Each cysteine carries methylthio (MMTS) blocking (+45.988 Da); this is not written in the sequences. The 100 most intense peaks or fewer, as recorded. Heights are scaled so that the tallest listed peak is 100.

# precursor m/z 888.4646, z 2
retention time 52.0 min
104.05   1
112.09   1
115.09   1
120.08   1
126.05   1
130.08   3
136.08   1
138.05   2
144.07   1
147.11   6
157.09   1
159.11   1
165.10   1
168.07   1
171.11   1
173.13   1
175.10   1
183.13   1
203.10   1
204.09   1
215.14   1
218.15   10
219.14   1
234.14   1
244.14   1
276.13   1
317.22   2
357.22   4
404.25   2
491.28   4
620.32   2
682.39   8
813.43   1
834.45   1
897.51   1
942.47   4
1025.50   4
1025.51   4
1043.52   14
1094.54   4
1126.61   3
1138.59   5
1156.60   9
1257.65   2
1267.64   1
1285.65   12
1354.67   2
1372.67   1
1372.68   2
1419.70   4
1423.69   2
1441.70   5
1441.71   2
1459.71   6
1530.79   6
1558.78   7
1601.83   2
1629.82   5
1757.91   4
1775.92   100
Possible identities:
* SIRPLDMETIESSVAK: firm
PTMs: none
Formula: C75H130N20O27S
Calculated monoisotopic mass: 1774.9135 Da
Explained intensity: 87%
Backbone bonds with an ion: 11 of 15
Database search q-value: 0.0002
Precursor neutral mass: 1774.915 Da
Peak assignments: 147.11 -> y1+ +K, 218.15 -> y2+ +A, 317.22 -> y3+ +V, 404.25 -> y4+ +S, 620.32 -> y6+ +ES, 834.45 -> y8+ +TI, 1094.54 -> y10+ +ME, 1419.70 -> y13+ +PLD, 357.22 -> b3+ +SIR, 682.39 -> b6+ +PLD, 813.43 -> b7+ +M, 942.47 -> b8+ +E, 1043.52 -> b9+ +T, 1156.60 -> b10+ +I, 1285.65 -> b11+ +E, 1372.68 -> b12+ +S, 1459.71 -> b13+ +S, 1558.78 -> b14+ +V, 1629.82 -> b15+ +A, 130.08 -> y1-NH3+, 1025.50 -> b9-H2O+, 1138.59 -> b10-H2O+, 1267.64 -> b11-H2O+, 1354.67 -> b12-H2O+, 1441.70 -> b13-H2O+, 173.13 -> a2+, 1257.65 -> a11+, 1530.79 -> a14+, 1601.83 -> a15+, 1775.92 -> prec+, 171.11 -> int. VA, 215.14 -> int. TI, 104.05 -> M immonium, 112.09 -> R-NH3 immonium

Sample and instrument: Derived from Acipenser baerii. The proteins underwent trypsin digestion. Source instrument: Orbitrap Exploris 480.